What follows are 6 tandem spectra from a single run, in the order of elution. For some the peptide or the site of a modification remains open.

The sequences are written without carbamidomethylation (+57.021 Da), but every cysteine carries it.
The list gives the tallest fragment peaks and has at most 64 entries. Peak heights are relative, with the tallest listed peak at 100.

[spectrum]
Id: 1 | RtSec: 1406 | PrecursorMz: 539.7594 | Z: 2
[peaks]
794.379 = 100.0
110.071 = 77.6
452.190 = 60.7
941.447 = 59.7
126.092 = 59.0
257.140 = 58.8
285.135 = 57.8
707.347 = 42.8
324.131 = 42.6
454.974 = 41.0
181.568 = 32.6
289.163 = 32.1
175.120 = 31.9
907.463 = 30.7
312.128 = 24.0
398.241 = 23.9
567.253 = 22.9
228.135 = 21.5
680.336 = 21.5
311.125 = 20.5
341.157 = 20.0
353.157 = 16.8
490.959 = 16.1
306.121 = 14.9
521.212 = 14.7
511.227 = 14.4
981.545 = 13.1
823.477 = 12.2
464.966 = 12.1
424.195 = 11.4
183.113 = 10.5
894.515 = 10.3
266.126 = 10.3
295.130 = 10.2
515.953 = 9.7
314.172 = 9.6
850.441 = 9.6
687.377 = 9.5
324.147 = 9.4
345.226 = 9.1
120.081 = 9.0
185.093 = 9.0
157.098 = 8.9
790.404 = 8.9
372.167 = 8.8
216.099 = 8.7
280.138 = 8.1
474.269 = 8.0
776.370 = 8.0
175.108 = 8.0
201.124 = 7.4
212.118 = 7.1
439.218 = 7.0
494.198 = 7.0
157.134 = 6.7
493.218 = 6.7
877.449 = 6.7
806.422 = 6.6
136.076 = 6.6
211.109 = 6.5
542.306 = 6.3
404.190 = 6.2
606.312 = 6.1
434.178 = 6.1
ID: HFSPSFSNR
Confidence: high
Chemical formula: C48H67N15O14
Protein: Protein MSO1 (MSO1, P53604)
Organism: Saccharomyces cerevisiae
Measured neutral mass: 1077.504 Da
Assigned peaks: y1 175.120, y2 289.163, y6 707.347, y7 794.379, y8 941.447, b2 285.135, b3 372.167, y7-H2O 776.370, a2 257.140, immonium H 110.071, immonium F 120.081

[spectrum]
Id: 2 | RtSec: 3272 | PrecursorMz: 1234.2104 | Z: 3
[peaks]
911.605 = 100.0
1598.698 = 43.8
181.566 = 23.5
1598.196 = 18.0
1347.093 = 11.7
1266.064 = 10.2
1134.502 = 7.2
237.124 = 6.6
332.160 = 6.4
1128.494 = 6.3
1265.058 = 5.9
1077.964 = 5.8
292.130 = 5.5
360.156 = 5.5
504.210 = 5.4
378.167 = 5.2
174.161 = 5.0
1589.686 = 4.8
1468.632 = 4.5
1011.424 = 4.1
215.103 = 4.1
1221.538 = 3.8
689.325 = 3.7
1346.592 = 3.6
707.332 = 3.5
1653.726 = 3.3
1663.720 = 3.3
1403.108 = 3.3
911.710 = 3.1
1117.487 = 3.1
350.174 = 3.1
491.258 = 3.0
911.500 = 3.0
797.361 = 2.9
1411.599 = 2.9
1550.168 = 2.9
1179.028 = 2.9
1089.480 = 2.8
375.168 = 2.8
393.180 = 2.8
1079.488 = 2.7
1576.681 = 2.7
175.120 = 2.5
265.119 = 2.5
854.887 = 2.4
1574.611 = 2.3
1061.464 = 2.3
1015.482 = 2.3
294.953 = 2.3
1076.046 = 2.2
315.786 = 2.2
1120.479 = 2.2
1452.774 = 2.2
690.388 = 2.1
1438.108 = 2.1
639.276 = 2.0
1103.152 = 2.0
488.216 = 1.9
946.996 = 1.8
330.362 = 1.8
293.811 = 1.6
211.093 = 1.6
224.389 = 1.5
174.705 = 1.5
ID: [+42.0106]-ATYQPYNEYSSVTGGGFENSESRPGSGESETNTR
Confidence: fairly high
Chemical formula: C154H226N44O63
Protein: Replication factor A protein 2 (RFA2, P26754)
Organism: Saccharomyces cerevisiae
Measured neutral mass: 3699.609 Da
Assigned peaks: y1 175.120, y4 491.258, y6 707.332, y11 1134.502, y13(2+) 689.325, y15(2+) 797.361, y21(2+) 1077.964, y22(2+) 1128.494, y24(2+) 1221.538, y25(2+) 1265.058, y26(2+) 1346.592, y30(2+) 1598.196, b2 215.103, b3 378.167, y4-H2O(2+) 237.124, y11-NH3 1117.487, y15-NH3 1576.681, y30-NH3(2+) 1589.686, b3-H2O 360.156, b4-H2O 488.216, a3 350.174, int. PYN 375.168, int. TYQ 393.180, int. PYNE 504.210, y30(2+) M+1 1598.698

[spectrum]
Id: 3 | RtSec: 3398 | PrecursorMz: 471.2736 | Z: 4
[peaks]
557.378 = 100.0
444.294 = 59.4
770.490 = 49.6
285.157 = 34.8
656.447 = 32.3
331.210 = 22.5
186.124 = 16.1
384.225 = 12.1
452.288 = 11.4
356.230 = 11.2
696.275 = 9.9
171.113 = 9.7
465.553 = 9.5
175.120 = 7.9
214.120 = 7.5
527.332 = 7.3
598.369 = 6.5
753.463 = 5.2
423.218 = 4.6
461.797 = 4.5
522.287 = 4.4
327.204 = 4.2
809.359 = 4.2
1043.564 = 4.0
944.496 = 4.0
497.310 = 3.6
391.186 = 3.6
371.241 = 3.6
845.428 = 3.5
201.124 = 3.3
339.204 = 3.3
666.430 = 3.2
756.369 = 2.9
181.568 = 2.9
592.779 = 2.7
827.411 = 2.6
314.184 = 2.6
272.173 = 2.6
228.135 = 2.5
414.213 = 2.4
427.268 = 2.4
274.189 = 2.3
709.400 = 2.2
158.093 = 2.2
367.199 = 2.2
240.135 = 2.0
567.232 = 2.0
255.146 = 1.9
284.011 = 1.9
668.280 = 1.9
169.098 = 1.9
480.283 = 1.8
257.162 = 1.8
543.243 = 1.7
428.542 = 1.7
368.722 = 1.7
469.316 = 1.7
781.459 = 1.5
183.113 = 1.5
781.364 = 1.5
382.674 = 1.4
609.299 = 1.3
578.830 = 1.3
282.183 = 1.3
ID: EHRPPIDVVIQAGVVPR
Confidence: fairly high
Chemical formula: C84H140N26O23
Protein: Importin subunit alpha (SRP1, Q02821)
Organism: Saccharomyces cerevisiae
Measured neutral mass: 1881.065 Da
Assigned peaks: y1 175.120, y2 272.173, y3 371.241, y3(2+) 186.124, y5 527.332, y6 598.369, b7 845.428, b8 944.496, b9 1043.564, b9(2+) 522.287, b10(2+) 578.830, y1-NH3 158.093, y2-NH3 255.146, y7-NH3 709.400, b7-H2O 827.411, b7-H2O(2+) 414.213

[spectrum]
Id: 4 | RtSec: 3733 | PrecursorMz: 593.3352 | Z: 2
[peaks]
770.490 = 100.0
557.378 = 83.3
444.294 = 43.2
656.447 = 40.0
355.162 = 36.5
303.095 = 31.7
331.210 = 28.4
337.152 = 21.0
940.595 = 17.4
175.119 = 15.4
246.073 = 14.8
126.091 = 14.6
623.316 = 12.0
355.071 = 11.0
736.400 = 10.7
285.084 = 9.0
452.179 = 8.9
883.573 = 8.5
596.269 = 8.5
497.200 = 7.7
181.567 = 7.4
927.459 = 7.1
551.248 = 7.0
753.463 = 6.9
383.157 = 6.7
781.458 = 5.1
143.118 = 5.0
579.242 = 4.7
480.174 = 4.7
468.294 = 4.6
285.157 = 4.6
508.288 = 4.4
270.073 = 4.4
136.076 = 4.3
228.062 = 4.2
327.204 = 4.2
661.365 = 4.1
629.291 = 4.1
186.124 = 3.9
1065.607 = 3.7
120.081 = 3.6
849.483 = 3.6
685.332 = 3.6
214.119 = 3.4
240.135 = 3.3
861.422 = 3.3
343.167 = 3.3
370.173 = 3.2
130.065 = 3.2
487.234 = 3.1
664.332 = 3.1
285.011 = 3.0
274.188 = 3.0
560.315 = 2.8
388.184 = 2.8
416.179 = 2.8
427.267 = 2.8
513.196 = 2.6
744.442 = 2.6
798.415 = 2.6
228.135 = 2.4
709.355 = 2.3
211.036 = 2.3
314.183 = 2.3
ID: KINASELASPR
Confidence: low
Measured neutral mass: 1184.656 Da
Assigned peaks: y1 175.119, b4 427.267, y9-NH3 927.459

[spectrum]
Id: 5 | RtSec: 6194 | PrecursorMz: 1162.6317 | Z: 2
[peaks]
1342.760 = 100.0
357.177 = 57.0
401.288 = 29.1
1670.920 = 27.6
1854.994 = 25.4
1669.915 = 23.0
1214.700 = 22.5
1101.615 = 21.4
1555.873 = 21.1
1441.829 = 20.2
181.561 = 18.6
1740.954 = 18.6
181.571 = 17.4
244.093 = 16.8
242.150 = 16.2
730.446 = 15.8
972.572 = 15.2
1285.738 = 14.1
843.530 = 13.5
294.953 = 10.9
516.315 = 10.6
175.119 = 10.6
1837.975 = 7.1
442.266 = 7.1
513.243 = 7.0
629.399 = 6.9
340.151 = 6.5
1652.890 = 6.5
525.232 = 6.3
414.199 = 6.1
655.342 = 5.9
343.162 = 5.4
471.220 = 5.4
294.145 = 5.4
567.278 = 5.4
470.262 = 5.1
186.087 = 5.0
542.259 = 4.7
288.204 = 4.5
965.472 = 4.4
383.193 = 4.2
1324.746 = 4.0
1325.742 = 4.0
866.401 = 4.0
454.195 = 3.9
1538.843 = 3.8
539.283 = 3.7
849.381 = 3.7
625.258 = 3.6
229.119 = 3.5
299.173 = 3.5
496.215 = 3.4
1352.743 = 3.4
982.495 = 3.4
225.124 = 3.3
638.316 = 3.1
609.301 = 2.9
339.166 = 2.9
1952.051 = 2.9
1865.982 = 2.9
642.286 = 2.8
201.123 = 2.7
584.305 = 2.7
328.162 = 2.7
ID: IQDINANNVGALEELTLDILR
Confidence: high
Chemical formula: C100H170N28O35
Protein: Coatomer subunit beta (SEC26, P41810)
Organism: Saccharomyces cerevisiae
Measured neutral mass: 2323.249 Da
Assigned peaks: y1 175.119, y2 288.204, y3 401.288, y4 516.315, y5 629.399, y6 730.446, y7 843.530, y8 972.572, y9 1101.615, y10 1214.700, y11 1285.738, y12 1342.760, y13 1441.829, y14 1555.873, y15 1669.915, y16 1740.954, y17 1854.994, b2 242.150, b3 357.177, b4 470.262, b5 584.305, b6 655.342, b9 982.495, y12-H2O 1324.746, y12-NH3 1325.742, y14-NH3 1538.843, y15-NH3 1652.890, y17-NH3 1837.975, b2-NH3 225.124, b3-H2O 339.166, b3-NH3 340.151, b5-NH3 567.278, b6-NH3 638.316, b8-NH3 866.401, b9-NH3 965.472, a4 442.266, int. NA 186.087, int. DI-CO 201.123, int. DI 229.119, int. QD 244.093, int. INA 299.173, int. NNV 328.162, int. DIN 343.162, int. DINA 414.199, int. QDIN 471.220, y15 M+1 1670.920

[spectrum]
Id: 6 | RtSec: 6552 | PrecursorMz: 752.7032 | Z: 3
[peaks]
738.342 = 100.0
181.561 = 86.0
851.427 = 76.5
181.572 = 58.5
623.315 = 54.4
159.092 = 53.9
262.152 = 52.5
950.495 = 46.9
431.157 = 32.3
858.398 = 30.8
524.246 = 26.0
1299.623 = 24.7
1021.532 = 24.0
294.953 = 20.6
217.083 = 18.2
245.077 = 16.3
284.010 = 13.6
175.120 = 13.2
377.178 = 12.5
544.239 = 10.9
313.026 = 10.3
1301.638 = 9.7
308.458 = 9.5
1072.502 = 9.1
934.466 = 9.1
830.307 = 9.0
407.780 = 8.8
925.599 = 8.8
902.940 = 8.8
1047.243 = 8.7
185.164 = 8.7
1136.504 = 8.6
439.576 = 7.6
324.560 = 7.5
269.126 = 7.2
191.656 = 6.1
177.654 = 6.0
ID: DEWLTNVVDYAVLDVFDSR
Confidence: high
Chemical formula: C102H150N24O34
Protein: ER membrane protein complex subunit 1 (EMC1, P25574)
Organism: Saccharomyces cerevisiae
Measured neutral mass: 2255.088 Da
Assigned peaks: y1 175.120, y2 262.152, y3 377.178, y4 524.246, y5 623.315, y6 738.342, y7 851.427, y8 950.495, y9 1021.532, y11 1299.623, b2 245.077, b3 431.157, b4 544.239, b7 858.398, b9 1072.502, a2 217.083, immonium W 159.092

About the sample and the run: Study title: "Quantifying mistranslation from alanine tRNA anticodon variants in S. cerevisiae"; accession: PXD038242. The sample originates from Saccharomyces cerevisiae. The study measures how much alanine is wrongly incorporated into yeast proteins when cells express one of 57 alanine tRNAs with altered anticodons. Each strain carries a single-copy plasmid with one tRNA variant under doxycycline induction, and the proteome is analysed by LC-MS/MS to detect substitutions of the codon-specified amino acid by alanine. The sample: material: cells; medium: medium lacking leucine and uracil. The enzyme used for digestion was trypsin. Tandem mass spectra were obtained on Orbitrap Eclipse by means of HCD fragmentation.